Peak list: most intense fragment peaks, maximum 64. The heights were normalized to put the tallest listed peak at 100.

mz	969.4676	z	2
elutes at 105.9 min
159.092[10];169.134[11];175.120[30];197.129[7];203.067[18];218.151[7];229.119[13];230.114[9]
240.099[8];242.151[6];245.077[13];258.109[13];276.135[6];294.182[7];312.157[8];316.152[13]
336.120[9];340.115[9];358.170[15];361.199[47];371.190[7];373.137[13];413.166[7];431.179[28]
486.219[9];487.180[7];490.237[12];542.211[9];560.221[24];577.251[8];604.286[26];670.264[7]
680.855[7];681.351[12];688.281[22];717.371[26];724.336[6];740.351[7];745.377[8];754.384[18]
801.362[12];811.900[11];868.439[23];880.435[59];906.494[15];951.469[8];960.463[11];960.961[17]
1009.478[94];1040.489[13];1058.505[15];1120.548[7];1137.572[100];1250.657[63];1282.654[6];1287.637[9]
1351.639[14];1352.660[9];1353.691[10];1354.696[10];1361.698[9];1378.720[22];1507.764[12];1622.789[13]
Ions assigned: {"175.120": "y1 +R", "361.199": "y2 +W", "490.237": "y3 +E", "604.286": "y4 +N", "717.371": "y5 +I", "880.435": "y6 +Y", "1009.478": "y7 +E", "1137.572": "y8 +K", "1250.657": "y9 +L", "1378.720": "y10 +Q", "1507.764": "y11 +E", "754.384": "y11++", "1622.789": "y12 +D", "811.900": "y12++", "868.439": "y13++ +L", "203.067": "b2 +SD", "316.152": "b3 +L", "431.179": "b4 +D", "560.221": "b5 +E", "688.281": "b6 +Q", "801.362": "b7 +L", "1058.505": "b9 +KE", "1120.548": "y8-NH3", "1361.698": "y10-NH3", "680.855": "y10-H2O++", "681.351": "y10-NH3++", "745.377": "y11-H2O++", "413.166": "b4-H2O", "542.211": "b5-H2O", "670.264": "b6-H2O", "1040.489": "b9-H2O", "960.463": "p-H2O++", "960.961": "p-NH3++", "229.119": "int DL", "230.114": "int EQ-CO", "240.099": "int EQ-H2O", "242.151": "int QL", "245.077": "int DE", "258.109": "int EQ", "373.137": "int DEQ", "486.219": "int LDEQ", "159.092": "imm W"}
Suggested sequence: SDLDEQLKEYINEWR [confident, 99%]
Modifications: none | Calculated monoisotopic mass: 1936.9167 Da | Matched intensity: 82% | Organism: Bombyx mori | Observed mass: 1936.921 Da | Order taken from the database: S1-D2

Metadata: The material is from Bombyx mori. Recorded for this sample: material: whole animal; time: pupa, day 3 post-pupation; stage: pupa. Digested with trypsin. Recorded with HCD fragmentation (instrument: Orbitrap Exploris 480).